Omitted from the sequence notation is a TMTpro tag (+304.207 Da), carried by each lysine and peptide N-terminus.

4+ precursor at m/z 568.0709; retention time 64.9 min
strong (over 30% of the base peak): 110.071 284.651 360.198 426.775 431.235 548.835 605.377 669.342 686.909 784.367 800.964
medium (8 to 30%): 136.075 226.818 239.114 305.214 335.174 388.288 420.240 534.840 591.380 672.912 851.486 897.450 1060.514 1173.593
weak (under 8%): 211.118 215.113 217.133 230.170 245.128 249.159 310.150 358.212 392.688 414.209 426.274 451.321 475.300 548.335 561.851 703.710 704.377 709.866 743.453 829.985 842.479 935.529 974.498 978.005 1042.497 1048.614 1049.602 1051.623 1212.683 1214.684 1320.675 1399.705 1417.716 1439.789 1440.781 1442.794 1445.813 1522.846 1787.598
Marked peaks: 360.198 y4 | 431.235 y5 +A | 284.651 y6++ +H | 669.342 y7 +T | 335.174 y7++ | 784.367 y8 +D | 392.688 y8++ | 897.450 y9 +L | 1060.514 y10 +Y | 1173.593 y11 +L | 1320.675 y12 +F | 1417.716 y13 +P | 420.240 b1 +D | 426.775 b2++ +K | 475.300 b3++ +P | 548.835 b4++ +F | 605.377 b5++ +L | 686.909 b6++ +Y | 743.453 b7++ +L | 800.964 b8++ +D | 851.486 b9++ +T | 215.113 y2-NH3 | 414.209 y5-NH3 | 1042.497 y10-H2O | 1399.705 y13-H2O | 842.479 b9-H2O++ | 211.118 int. TH-CO | 217.133 int. PF-CO | 239.114 int. TH | 245.128 int. PF | 310.150 int. THA | 358.212 int. PFL | 110.071 imm(H) | 136.075 imm(Y) | 305.214 intact tag
Interpretation: DKPFLYLDTHAGAGR 99%
Modifications: only the fixed ones
Calculated monoisotopic mass: 2268.2512 Da
Error: +1.5 ppm
Share of listed intensity explained: 83%
Measured neutral mass: 2268.254 Da

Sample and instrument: For digestion, trypsin was used. MS/MS acquired on Orbitrap Fusion Lumos.